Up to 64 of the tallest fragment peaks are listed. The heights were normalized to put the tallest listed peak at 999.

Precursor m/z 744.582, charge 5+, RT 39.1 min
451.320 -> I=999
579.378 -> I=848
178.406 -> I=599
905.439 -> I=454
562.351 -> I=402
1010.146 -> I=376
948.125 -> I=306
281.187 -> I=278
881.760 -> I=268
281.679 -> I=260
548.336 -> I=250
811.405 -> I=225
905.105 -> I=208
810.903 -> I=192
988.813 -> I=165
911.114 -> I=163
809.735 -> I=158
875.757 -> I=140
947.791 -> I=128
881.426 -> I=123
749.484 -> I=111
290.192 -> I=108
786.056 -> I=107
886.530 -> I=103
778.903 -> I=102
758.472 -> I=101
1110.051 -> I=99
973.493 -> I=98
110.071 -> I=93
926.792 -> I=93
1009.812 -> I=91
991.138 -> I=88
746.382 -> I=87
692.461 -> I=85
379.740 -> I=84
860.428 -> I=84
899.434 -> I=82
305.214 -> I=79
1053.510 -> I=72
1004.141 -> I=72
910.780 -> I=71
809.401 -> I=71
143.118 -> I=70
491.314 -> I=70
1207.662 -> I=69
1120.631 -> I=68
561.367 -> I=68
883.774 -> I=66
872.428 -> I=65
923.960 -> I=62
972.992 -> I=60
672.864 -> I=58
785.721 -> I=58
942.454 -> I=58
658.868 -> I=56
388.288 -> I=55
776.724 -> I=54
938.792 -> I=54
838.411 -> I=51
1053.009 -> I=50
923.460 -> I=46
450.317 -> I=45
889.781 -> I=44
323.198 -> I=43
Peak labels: 451.320 y1 +K(tmtpro), 579.378 y2 +Q, 290.192 y2++, 692.461 y3 +L, 749.484 y4 +G, 491.314 b2 +(tmtpro)-SV, 548.336 b3 +G, 758.472 b5 +PL, 886.530 b6 +Q, 1120.631 b8 +YA, 1207.662 b9 +S, 672.864 b10++ +H, 746.382 b11++ +M(ox), 810.903 b12++ +E, 923.460 b14++ +PQ, 972.992 b15++ +V, 1053.009 b16++ +C(cam), 785.721 b18+++ +LH, 809.401 b19+++ +A, 838.411 b20+++ +S, 881.426 b21+++ +E, 905.105 b22+++ +A, 947.791 b23+++ +Q, 1009.812 b25+++ +EG, 561.367 y2-H2O, 562.351 y2-NH3, 281.679 y2-NH3++, 110.071 H immonium, 305.214 whole tag, 786.056 b18+++ 13C, 809.735 b19+++ 13C, 811.405 b12++ 13C, 881.760 b21+++ 13C, 905.439 b22+++ 13C, 923.960 b14++ 13C, 948.125 b23+++ 13C, 973.493 b15++ 13C, 1053.510 b16++ 13C
Top hit: (tmtpro)-SVGPLQYASHM(ox)EPQVC(cam)LHASEAQEGLQK(tmtpro)
Certainty: 0.99
Also possible: n/a
Molecular formula: C148[13C]14H258N40[15N]4O51S2 | Theoretical neutral mass: 3717.8740 Da | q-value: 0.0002 | Protein match: Vacuolar ATPase assembly protein VMA22 (VMA22, Q96NT0) | Position in protein: 53-80 | Taxon: Homo sapiens

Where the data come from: The sample originates from Homo sapiens. Cleavage enzyme: trypsin. Acquisition: HCD on Orbitrap Fusion Lumos.